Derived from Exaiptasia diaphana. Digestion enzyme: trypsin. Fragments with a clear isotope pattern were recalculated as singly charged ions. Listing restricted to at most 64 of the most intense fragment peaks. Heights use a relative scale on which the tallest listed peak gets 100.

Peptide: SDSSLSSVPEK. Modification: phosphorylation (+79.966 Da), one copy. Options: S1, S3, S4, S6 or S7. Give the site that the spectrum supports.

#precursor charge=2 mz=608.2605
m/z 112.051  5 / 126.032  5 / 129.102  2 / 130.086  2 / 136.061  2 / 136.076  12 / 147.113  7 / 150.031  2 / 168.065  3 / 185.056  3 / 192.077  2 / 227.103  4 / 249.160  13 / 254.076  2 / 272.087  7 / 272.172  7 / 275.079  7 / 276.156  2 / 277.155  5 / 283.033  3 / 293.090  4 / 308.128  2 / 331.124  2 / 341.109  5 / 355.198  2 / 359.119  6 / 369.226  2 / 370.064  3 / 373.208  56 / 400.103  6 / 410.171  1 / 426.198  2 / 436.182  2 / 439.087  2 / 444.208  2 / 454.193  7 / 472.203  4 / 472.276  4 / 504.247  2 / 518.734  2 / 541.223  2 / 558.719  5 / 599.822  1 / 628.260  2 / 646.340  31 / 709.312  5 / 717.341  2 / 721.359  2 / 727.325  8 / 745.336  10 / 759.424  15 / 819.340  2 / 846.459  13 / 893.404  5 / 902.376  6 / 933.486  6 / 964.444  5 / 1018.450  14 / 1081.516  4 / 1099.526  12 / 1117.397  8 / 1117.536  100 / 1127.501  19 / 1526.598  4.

It sits on S1: S[Phospho]DSSLSSVPEK. Putting the modification on S1 matches b2 at 283.033 and y9 at 933.486; putting it on S3 does not. Compatible with b3 at 370.064, y8 at 846.459 and y9 at 933.486: S1. Not compatible: S4. y6 at 646.340, y7 at 759.424 and y8 at 846.459 can be explained by S1 but not by S6.

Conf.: 0.99
Peak labels:
y1 147.113
y2 276.156
y3 373.208
y4 472.276
y6 646.340
y7 759.424
y8 846.459
y9 933.486
b2 283.033
b3 370.064
y1-H2O 129.102
y1-NH3 130.086
y3-H2O 355.198
b2-H3PO4 185.056
b3-H3PO4 272.087
b4-H3PO4 359.119
b4-H2O 439.087
b5-H3PO4 472.203
b8-H3PO4 745.336